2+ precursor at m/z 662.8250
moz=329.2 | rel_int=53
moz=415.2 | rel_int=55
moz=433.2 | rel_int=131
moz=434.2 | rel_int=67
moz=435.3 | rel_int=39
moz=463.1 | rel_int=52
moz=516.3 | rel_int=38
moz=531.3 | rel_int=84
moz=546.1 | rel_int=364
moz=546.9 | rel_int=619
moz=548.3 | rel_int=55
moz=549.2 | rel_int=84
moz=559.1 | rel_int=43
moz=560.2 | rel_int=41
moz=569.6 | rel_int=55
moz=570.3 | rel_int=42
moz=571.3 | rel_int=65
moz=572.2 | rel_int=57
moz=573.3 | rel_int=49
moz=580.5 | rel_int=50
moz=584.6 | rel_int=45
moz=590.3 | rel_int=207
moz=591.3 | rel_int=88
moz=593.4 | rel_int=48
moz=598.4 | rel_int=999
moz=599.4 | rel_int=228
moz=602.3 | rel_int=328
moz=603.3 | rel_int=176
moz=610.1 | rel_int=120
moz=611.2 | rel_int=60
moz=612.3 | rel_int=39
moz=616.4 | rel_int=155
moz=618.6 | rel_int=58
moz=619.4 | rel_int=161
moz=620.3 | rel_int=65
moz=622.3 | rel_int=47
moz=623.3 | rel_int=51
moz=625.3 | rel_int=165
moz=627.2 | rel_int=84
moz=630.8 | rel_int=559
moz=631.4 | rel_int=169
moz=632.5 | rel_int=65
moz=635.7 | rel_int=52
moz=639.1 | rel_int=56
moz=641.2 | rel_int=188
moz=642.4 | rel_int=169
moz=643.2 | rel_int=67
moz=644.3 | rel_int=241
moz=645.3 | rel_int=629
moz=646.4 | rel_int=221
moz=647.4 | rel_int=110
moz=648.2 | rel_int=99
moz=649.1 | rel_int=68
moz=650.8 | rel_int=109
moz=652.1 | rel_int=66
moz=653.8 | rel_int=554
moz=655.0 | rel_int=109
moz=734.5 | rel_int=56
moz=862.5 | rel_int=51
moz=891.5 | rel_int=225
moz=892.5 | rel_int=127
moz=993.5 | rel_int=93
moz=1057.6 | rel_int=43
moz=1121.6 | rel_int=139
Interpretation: SM(+15.99)EVKSSVEKQG
Conf.: high, 99%
Runners-up: none
Molecular formula: C53H93N15O22S; Monoisotopic mass: 1323.6340 Da; Bond coverage: 7 of 11; Species: Homo sapiens; Cleavage: one end was not made by the enzyme
Ions assigned: 734.5 y7, 862.5 y8, 546.1 y10^2+, 619.4 y11^2+, 463.1 b4, 993.5 b9, 1121.6 b10, 625.3 b11^2+, 653.8 parent-H2O^2+

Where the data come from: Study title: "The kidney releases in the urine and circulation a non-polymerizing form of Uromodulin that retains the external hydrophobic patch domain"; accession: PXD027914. Species of origin: Homo sapiens. Sample details: method: Orbitrap Fusion Lumos, chymotrypsin digest, CID. Proteins were cut into peptides with chymotrypsin. Fragment ions were generated by CID. Fragment tolerance: 0.5 m/z.